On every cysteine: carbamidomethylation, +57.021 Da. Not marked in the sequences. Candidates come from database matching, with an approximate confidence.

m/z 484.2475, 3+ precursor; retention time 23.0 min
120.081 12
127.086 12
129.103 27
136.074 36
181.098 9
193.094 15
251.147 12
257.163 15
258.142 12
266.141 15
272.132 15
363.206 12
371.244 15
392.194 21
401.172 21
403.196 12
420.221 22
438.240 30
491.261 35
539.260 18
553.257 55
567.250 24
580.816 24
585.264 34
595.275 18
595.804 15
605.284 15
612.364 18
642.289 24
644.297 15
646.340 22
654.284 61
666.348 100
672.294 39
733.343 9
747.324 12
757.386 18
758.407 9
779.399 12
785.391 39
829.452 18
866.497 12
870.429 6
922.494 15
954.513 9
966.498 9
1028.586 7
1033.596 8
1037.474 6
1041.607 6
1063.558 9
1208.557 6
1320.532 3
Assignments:
y3 +YQK	438.24
y4 +D	553.26
y5 +I	666.35
b2 +RD	272.13
b3 +E	401.17
b5 +PS	585.26
b6 +S	672.29
b7 +I	785.39
y1-H2O	129.10
y2-H2O	257.16
y2-NH3	258.14
b5-H2O	567.25
b6-H2O	654.28
b11-NH3²⁺	644.30
a7	757.39
Imm-Y	136.07
Candidate peptides:
#1 RDEPSSIIDYQK (prob. 0.90)
Modified residues: none; Mass error: +7.4 ppm; Explained intensity: 52%; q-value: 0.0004; Observed mass: 1449.721 Da; Order not shown by the fragments: R1-D2, P4-S5, Y10-K12

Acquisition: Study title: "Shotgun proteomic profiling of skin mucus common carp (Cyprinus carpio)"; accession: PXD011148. The biological source of the sample is Cyprinus carpio. The proteins had been digested by trypsin. MS/MS acquired on TripleTOF 5600.